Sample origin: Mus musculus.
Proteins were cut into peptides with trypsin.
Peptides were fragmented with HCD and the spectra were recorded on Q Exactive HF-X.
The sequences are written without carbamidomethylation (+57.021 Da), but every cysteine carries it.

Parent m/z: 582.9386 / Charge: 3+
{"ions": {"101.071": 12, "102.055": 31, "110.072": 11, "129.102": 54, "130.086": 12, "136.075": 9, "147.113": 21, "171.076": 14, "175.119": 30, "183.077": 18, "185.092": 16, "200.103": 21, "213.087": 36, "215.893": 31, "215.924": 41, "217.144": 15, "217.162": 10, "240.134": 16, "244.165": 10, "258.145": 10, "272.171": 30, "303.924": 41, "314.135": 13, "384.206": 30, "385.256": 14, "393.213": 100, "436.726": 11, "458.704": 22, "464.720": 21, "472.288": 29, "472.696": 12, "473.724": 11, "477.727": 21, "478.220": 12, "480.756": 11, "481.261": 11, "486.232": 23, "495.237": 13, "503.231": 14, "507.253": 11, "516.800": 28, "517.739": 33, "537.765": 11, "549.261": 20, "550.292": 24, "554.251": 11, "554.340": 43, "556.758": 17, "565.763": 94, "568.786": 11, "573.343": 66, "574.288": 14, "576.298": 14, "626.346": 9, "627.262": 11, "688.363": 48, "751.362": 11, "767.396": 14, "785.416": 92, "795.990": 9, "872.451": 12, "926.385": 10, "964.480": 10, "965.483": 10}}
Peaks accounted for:
- y7^2, 393.213
- y7, 785.416
- y6, 688.363
- a1, 102.055
- y7-H2O^2, 384.206
- y1, 175.119
- y2, 272.171
- y4, 472.288
- b2-H2O, 240.134
- b3-H2O^2, 185.092
- y3, 385.256
- b5-H2O^2, 314.135
- y8, 872.451
- b8-H2O^2, 472.696
- b5-H2O, 627.262
- y8^2, 436.726
- b2, 258.145
Suggested sequence: EKEEEETSPDTSIPR
How sure: confident, 99%
Other contenders: none found
Molecular formula: C71H115N19O32
Theoretical neutral mass: 1745.7956 Da
Precursor error: -0.9 ppm
Matched intensity: 34%
Backbone bonds with an ion: 8 of 14
Protein: Rho guanine nucleotide exchange factor 5 (Arhgef5, E9Q7D5)
Taxon: Mus musculus
Precursor neutral mass: 1745.794 Da